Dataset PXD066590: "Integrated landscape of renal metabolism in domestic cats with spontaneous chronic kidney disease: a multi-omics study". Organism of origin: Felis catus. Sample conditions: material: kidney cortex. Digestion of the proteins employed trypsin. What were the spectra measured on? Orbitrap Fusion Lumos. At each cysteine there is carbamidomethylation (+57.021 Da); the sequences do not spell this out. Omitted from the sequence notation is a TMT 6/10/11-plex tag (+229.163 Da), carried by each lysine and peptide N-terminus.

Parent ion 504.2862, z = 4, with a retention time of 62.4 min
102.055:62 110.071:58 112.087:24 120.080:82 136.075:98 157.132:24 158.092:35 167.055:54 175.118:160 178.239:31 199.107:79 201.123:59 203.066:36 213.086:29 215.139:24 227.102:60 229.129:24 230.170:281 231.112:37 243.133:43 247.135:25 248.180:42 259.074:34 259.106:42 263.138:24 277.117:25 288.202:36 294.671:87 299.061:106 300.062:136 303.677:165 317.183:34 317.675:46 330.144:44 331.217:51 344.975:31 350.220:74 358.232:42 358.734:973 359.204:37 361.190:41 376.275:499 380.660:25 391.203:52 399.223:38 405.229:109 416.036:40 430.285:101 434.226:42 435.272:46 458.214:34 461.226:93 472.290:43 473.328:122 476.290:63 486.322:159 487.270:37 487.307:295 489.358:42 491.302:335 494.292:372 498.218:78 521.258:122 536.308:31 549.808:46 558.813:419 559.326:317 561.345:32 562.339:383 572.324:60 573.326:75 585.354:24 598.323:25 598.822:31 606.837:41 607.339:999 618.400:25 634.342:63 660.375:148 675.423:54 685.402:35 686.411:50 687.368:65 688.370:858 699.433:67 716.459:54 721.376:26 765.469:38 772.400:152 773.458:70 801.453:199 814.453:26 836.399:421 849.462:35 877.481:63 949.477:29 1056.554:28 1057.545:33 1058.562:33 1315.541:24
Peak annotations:
102.055: E immonium
112.087: R-NH3 immonium
199.107: int. PE-CO
213.086: int. DP
215.139: int. EL-CO
227.102: int. PE
230.170: tag ion
243.133: int. EL
331.217: b1
350.220: y4-NH3^2
358.734: y4^2
376.275: y1
405.229: y9^3
430.285: b2
494.292: y7^2
498.218: int. PEGVD
549.808: y8-H2O^2
558.813: y8^2
559.326: b3
598.822: y9-NH3^2
607.339: y9^2
660.375: a4
688.370: b4
699.433: y4-NH3
716.459: y4
773.458: a5
801.453: b5
814.453: y5-NH3
Proposed sequence: TVEELPEGVDPSRK - 99%
Modifications: only the fixed ones; Formula: C82[13C]8H150N20[15N]2O29; Calculated mass: 2013.1148 Da; Mass error: +0.4 ppm; From protein: Villin-1 (VIL1, A0ABI7YPH3); Location: 776-789; Measured neutral mass: 2013.116 Da